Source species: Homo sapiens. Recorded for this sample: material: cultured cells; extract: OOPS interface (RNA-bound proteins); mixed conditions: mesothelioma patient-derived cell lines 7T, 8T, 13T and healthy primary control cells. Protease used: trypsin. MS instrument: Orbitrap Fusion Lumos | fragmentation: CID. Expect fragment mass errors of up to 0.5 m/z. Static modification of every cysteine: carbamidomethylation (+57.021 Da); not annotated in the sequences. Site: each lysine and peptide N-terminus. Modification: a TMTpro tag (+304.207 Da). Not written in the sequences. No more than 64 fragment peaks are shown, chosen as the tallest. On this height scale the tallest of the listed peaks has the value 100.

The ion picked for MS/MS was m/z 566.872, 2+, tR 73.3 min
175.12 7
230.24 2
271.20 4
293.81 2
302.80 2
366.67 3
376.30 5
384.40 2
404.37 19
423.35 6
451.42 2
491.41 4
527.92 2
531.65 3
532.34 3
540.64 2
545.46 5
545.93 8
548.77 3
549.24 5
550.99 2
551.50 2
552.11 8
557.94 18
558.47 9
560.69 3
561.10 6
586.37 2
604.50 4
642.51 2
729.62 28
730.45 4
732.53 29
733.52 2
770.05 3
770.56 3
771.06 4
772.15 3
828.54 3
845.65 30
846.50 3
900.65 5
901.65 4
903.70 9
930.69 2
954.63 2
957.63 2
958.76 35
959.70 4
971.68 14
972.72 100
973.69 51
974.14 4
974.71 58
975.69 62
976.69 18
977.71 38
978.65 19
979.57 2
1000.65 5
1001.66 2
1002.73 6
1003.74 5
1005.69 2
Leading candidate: VSLQLLR [99%]
Mods: only the fixed ones
Formula: C45[13C]7H94N12[15N]2O13
Explained intensity: 29%
Cleavages seen: 6 of 6
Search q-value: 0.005
Source protein: Laminin subunit alpha-5 (LAMA5, O15230)
Location: 3181-3187
Measured neutral mass: 1131.729 Da
Stretches of unproven order: none
Peak annotations: 175.12 (y1), 271.20 (y2-NH3), 376.30 (a1), 384.40 (y3-NH3), 404.37 (b1), 491.41 (b2), 557.94 (p-H2O(2+)), 604.50 (b3), 642.51 (y5), 729.62 (y6), 730.45 (y6+i), 732.53 (b4), 733.52 (b4+i), 828.54 (b5-NH3), 845.65 (b5), 846.50 (b5+i), 930.69 (a6), 958.76 (b6), 959.70 (b6+i)